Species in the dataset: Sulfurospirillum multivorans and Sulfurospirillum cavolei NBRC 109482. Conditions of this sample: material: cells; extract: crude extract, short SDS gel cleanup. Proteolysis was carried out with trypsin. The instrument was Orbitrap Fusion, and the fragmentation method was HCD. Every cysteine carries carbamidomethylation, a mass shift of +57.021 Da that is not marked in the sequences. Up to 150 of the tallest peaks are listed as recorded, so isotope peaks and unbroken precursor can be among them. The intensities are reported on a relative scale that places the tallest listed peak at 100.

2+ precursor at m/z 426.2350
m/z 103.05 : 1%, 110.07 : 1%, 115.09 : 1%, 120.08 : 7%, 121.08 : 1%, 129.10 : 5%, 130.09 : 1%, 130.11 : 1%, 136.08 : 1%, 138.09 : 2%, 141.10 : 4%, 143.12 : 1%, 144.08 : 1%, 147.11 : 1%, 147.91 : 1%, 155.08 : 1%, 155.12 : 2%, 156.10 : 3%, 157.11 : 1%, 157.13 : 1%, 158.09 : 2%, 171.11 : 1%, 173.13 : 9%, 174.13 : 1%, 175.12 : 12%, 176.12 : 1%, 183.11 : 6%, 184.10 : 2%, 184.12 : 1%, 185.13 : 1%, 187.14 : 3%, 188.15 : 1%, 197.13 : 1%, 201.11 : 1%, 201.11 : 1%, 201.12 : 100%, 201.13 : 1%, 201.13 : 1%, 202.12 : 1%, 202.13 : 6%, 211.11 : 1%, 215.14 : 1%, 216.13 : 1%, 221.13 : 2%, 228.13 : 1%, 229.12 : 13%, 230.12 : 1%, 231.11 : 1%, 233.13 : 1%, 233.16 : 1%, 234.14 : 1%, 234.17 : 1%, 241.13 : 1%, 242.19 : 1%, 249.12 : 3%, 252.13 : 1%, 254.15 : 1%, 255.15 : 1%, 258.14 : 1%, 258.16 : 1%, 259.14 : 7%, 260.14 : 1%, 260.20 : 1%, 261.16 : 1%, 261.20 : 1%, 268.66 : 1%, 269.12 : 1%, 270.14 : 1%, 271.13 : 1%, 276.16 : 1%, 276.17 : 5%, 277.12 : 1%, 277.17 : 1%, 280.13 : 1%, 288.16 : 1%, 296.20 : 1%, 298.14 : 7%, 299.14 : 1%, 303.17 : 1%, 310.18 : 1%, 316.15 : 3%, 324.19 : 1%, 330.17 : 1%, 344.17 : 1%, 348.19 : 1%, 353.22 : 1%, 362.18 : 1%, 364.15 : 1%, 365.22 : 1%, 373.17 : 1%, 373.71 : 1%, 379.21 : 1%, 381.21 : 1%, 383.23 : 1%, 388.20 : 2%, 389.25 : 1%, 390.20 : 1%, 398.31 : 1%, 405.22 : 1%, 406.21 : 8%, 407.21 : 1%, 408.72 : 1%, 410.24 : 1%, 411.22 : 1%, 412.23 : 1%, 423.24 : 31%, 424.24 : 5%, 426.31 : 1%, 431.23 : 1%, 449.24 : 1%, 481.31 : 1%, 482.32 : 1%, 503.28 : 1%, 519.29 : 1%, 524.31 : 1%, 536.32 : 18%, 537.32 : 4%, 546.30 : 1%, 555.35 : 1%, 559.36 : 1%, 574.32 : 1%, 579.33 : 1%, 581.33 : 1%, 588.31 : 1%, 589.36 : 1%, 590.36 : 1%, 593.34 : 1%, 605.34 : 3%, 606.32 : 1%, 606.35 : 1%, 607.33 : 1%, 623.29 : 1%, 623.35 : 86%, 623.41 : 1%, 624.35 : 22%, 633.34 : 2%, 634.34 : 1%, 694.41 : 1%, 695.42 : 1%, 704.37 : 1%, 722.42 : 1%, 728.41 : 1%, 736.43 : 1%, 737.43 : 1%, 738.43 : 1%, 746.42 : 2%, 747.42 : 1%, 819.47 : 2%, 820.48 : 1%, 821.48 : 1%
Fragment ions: 201.12 -> a2 | 623.35 -> y5 | 423.24 -> y3 | 624.35 -> y5 13C | 536.32 -> y4 | 229.12 -> b2 | 175.12 -> y1 | 406.21 -> y3-NH3 | 298.14 -> b3-H2O | 120.08 -> imm F | 259.14 -> y2-NH3 | 276.17 -> y2 | 424.24 -> y3 13C | 537.32 -> y4 13C | 316.15 -> b3 | 249.12 -> int FT | 605.34 -> y5-H2O | 158.09 -> y1-NH3 | 221.13 -> int FT-CO | 233.16 -> int IF-CO | 348.19 -> int SIF | 606.32 -> y5-NH3 | 230.12 -> b2 13C | 411.22 -> b4-H2O | 407.21 -> y3-NH3 13C | 405.22 -> y3-H2O | 261.16 -> int IF | 211.11 -> b2-H2O | 299.14 -> b3-H2O 13C | 449.24 -> int SIFT | 231.11 -> int FT-H2O | 288.16 -> a3 | 121.08 -> imm F 13C | 519.29 -> y4-NH3 | 260.14 -> y2-NH3 13C | 234.17 -> int IF-CO 13C | 176.12 -> y1 13C | 606.35 -> y5-H2O 13C | 412.23 -> b4-H2O 13C | 607.33 -> y5-NH3 13C | 303.17 -> y5-H2O(2+) | 268.66 -> y4(2+) | 258.16 -> y2-H2O | 157.11 -> y1-H2O | 277.17 -> y2 13C | 736.43 -> y6
Call: DLSIFTR, 99%
Modifications: none; Elemental formula: C38H62N10O12; Monoisotopic mass: 850.4549 Da; Matched intensity: 78%; Backbone bonds with an ion: 6 of 6; Source protein: Lactate utilization protein B (SMUL_1034, A0AA86DZC1); Order taken from the database: none